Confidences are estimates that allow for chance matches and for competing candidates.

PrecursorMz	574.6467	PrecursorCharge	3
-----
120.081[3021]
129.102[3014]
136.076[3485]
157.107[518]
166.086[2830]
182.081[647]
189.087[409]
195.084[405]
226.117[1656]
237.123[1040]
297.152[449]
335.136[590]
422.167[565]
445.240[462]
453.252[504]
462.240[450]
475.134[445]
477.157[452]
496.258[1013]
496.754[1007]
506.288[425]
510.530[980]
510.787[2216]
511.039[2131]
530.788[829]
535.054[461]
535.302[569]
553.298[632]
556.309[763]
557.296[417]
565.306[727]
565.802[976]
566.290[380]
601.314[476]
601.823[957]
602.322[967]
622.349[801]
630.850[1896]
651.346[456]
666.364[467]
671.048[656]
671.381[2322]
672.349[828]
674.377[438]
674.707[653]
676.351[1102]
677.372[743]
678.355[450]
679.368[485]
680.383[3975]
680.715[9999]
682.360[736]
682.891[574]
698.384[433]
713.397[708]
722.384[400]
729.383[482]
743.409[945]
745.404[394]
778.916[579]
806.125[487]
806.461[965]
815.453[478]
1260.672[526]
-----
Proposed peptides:
1. KEKNKDKEFIPQAF, probability 90%
Modifications: none; Calculated mass: 1720.9148 Da; Mass error: +2.0 ppm; Share of listed intensity explained: 22%; Backbone bonds with an ion: 6 of 13; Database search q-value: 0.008; Species: Homo sapiens; Stretches of unproven order: K1-D6, K7-E8, F9-I10
Fragment annotation:
* 166.086 = y1
* 237.123 = y2
* 462.240 = y4
* 722.384 = y6
* 743.409 = b6
* 1260.672 = b10
* 630.850 = b10++
* 679.368 = b11++
* 778.916 = b13++
* 565.306 = b9-H2O++
* 565.802 = b9-NH3++
* 622.349 = b10-NH3++
* 297.152 = internal PQA
* 120.081 = imm(F)

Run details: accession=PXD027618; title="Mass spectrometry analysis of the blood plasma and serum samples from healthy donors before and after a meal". The sample derives from Homo sapiens. Sample conditions: material: blood serum; clinical group: healthy; extract: endogenous peptides (below 10 kDa ultrafiltrate, C18 desalted). No protease step here; the peptides were measured undigested. MS used: Q Exactive HF.